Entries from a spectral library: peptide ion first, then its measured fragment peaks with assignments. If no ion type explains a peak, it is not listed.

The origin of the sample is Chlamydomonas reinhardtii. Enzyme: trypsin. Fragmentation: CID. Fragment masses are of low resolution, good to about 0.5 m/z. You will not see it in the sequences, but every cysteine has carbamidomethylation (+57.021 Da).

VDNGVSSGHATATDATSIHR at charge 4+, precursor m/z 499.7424
- 187.1 -> 4 a2+
- 215.1 -> 8 b2+
- 368.2 -> 2 b4-H2O+
- 386.3 -> 3 b4+
- 425.3 -> 4 y3+
- 426.3 -> 1 y3+ isotope
- 446.6 -> 8 y13+++
- 468.2 -> 2 b5-NH3+
- 486.7 -> 11 y9++
- 512.4 -> 9 y4+
- 537.9 -> 18 y16+++
- 556.9 -> 35 y17+++
- 588.8 -> 16 y18-H2O+++
- 594.8 -> 100 y18+++
- 595.4 -> 29 y5-H2O+
- 613.4 -> 6 y5+
- 614.4 -> 3 y5+ isotope
- 633.2 -> 75 y19+++
- 656.9 -> 6 b14++
- 669.5 -> 3 y13++
- 684.5 -> 3 y6+
- 713.0 -> 4 y14++
- 756.5 -> 31 y15++
Probability correct: 99%